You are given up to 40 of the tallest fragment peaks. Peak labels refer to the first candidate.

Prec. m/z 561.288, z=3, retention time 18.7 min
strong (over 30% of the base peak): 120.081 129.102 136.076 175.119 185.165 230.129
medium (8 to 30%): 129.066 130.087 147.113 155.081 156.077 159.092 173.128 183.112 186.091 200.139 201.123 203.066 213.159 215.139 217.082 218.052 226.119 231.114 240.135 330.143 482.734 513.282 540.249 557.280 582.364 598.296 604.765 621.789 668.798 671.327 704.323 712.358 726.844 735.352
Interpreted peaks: 175.119: y1, 712.358: y6, 621.789: y11 2+, 671.327: y12 2+, 735.352: y13 2+, 213.159: b2, 726.844: y13-NH3 2+, 185.165: a2, 136.076: immonium Y
Plausible peptides:
- IVQVGDRSDSSTYVR (confidence 90%)
Modifications: none
Formula: C70H116N22O26
Monoisotopic mass: 1680.8431 Da
Share of listed intensity explained: 25%
Cleavages seen: 5 of 14
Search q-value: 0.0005
Measured neutral mass: 1680.842 Da

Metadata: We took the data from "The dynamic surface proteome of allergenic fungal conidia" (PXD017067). The sample: organism: Alternaria alternata; material: resting conidia. Digestion was done with trypsin. Mass spectrometer used: Q Exactive.